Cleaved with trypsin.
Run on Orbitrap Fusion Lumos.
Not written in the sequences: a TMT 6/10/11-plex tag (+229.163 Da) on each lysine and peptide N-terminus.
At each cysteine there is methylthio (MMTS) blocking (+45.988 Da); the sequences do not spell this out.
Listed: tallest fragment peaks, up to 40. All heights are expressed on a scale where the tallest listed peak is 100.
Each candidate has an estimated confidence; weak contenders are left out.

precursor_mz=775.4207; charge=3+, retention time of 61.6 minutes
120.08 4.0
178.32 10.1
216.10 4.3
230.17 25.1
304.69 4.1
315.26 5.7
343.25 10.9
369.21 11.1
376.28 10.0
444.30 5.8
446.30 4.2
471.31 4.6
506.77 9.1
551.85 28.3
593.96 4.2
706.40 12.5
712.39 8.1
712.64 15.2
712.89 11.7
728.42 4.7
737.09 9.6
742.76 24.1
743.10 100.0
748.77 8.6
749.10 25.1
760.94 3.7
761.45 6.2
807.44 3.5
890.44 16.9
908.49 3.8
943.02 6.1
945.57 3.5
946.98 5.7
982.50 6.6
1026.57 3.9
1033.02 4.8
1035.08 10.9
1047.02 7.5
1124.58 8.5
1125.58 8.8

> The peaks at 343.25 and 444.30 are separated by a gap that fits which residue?
With a residue mass of 101.05, threonine (T) matches the gap of 101.05.

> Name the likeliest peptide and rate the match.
{"LTFDTTFS[Phospho]PNTGKK": 0.98}

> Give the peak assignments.
y6^2 551.85 | whole tag 230.17 | precursor-H3PO4^3 742.76 | b4 706.40 | b1 343.25 | y1 376.28 | b8-H3PO4 M+1 1125.58 | b8-H3PO4 1124.58 | y13-H2O^2 982.50 | y10-H3PO4^2 M+1 761.45 | b2 444.30 | a1 315.26 | y4^2 446.30 | immonium F 120.08 | b6 908.49 | y10-H3PO4^2 760.94 | b5 807.44

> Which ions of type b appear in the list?
b1, b2, b4, b5 and b6.

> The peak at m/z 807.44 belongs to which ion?
Ion: b5. m/z: 807.44. Corresponds to the first 5 residues (LTFDT), charge 1+.

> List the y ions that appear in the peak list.
y1, y4 and y6.